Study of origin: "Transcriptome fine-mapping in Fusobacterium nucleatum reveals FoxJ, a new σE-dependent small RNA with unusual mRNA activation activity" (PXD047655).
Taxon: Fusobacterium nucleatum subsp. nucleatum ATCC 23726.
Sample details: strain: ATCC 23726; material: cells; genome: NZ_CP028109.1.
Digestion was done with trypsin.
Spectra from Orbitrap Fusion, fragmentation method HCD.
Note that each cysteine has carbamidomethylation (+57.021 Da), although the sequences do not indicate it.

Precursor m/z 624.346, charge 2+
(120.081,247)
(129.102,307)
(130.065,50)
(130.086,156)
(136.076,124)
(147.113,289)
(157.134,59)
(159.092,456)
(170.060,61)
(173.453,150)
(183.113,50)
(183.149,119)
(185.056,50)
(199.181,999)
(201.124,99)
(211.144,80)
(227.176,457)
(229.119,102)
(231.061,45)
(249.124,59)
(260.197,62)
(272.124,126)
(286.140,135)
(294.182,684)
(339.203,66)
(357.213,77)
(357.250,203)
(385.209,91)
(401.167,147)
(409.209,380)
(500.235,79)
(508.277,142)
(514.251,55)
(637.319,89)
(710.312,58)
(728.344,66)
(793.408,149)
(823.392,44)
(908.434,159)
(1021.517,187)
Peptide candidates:
1. ILLDGVEVN[Deamidated]FK, 99%
Formula: C58H94N12O18 | Theoretical neutral mass: 1246.6809 Da | Matched intensity: 71% | Bond coverage: 8 of 10 | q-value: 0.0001 | Source protein: Galactose/methyl galactoside import ATP-binding protein MglA (mglA, Q8REE1) | Position in protein: 64-74 | Measured neutral mass: 1246.677 Da
Annotated peaks:
mz,ion
120.08,F immonium
129.10,y1-H2O
130.09,y1-NH3
147.11,y1
199.18,a2
201.12,int. LD-CO
227.18,b2
229.12,int. LD
272.12,int. DGV
286.14,int. LDG
294.18,y2
385.21,int. LDGV
401.17,int. DGVE
409.21,y3
508.28,y4
637.32,y5
793.41,y7
908.43,y8
1021.52,y9